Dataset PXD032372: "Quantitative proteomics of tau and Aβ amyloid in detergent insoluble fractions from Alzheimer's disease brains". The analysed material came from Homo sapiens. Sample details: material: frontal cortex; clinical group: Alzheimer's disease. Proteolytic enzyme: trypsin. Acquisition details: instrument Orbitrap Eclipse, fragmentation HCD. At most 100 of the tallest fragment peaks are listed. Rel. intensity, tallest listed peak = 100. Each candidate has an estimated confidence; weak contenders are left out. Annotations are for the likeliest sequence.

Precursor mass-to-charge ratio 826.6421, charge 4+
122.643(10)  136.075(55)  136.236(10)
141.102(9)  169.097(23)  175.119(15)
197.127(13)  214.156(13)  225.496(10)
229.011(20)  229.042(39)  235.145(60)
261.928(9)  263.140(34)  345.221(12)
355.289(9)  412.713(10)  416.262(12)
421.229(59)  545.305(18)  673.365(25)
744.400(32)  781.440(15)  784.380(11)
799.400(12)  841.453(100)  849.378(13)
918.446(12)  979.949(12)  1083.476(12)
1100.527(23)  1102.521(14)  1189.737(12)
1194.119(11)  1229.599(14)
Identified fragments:
Y immonium	136.075
internal PA-CO	141.102
internal PA	169.097
y1	175.119
a2	235.145
b2	263.140
y3	345.221
y8-NH3++	412.713
y4	416.262
y8++	421.229
y5	545.305
y6	673.365
y7	744.400
y8	841.453
y11	1100.527
b19++	1102.521
Ranking:
- VYMGDSDVYTVHHVVWSVEDGSPAQEAGLR (0.90)
Mods: none | Chemical formula: C145H215N39O48S | Theoretical neutral mass: 3302.5302 Da | Cleavages seen: 9 of 29 | Source protein: Microtubule-associated serine/threonine-protein kinase 3 (MAST3, O60307) | Residues: 969-998 | Order taken from the database: V1-Y2, M3-E19, D20-S22, G28-L29